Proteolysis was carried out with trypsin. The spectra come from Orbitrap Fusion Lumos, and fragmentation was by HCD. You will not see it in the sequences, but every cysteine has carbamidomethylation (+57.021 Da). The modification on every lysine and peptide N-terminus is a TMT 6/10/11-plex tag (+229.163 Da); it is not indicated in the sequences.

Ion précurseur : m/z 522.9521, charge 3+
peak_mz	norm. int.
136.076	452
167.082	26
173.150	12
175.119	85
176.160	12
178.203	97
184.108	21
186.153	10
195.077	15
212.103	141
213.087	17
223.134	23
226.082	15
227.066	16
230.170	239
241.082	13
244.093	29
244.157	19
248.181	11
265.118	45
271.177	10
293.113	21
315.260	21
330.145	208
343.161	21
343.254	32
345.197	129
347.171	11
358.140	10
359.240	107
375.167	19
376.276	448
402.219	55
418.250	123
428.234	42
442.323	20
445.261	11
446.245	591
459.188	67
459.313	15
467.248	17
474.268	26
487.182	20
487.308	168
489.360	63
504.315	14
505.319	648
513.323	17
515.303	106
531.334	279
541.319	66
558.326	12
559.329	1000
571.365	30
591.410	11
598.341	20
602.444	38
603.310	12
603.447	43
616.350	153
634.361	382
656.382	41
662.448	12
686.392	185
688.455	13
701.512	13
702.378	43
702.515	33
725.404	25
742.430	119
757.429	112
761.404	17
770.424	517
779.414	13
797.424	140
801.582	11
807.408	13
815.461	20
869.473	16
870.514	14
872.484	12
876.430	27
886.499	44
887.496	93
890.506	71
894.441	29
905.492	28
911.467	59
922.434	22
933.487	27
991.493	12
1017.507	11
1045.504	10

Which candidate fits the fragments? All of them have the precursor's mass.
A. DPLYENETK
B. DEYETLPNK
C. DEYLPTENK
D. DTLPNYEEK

Option D, DTLPNYEEK. Per candidate, the matched b and y ions number 2 for A, 2 for B, 2 for C and 11 for D.

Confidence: 99%
Peaks accounted for: b3 = 559.329, y2 = 505.319, b2 = 446.245, b5 = 770.424, Imm-Y = 136.076, y1 = 376.276, y3 = 634.361, a3 = 531.334, tag ion = 230.170, y2-H2O = 487.308, y3-H2O = 616.350, int. PN = 212.103, y4 = 797.424, b1 = 345.197, a2 = 418.250, a5 = 742.430, b3-H2O = 541.319, y5 = 911.467, int. YE-CO = 265.118, b2-H2O = 428.234, b4 = 656.382, y5-NH3 = 894.441, a6 = 905.492, b6 = 933.487, int. PN-CO = 184.108, int. YE = 293.113, int. PNY = 375.167, y2-H2O++ = 244.157, y4-H2O = 779.414, y6-NH3 = 991.493, b7-NH3 = 1045.504